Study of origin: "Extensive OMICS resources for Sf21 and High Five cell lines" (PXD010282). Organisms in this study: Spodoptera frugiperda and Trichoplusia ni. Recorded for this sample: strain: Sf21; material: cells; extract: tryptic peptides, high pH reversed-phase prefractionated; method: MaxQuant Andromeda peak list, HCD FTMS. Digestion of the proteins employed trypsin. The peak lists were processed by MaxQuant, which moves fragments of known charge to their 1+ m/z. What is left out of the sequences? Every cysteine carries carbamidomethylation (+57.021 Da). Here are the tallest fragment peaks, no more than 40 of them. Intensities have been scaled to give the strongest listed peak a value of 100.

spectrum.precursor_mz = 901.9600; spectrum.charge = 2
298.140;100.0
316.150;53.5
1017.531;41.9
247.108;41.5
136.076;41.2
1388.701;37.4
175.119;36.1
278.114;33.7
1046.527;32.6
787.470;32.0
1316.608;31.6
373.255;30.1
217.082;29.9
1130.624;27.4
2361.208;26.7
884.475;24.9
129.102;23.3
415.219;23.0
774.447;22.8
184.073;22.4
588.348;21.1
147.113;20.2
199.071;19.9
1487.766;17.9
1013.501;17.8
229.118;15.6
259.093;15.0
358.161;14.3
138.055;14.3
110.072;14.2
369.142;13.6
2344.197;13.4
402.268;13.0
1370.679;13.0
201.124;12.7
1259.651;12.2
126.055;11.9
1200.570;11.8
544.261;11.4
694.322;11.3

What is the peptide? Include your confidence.
DTVVEEINESVNAQKK
Probability correct: 99%

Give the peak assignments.
298.140 is b(3)-H2O+; 316.150 is b(3)+; 1017.531 is y(9)+; 1388.701 is y(12)+; 217.082 is b(2)+; 1130.624 is y(10)+; 129.102 is y(1)-H2O+; 415.219 is b(4)+; 774.447 is y(7)+; 588.348 is y(5)+; 147.113 is y(1)+; 199.071 is b(2)-H2O+; 1487.766 is y(13)+; 229.118 is internal VE; 259.093 is internal EE; 358.161 is internal VEE; 1370.679 is y(12)-H2O+; 201.124 is internal TV; 1259.651 is y(11)+; 544.261 is b(5)+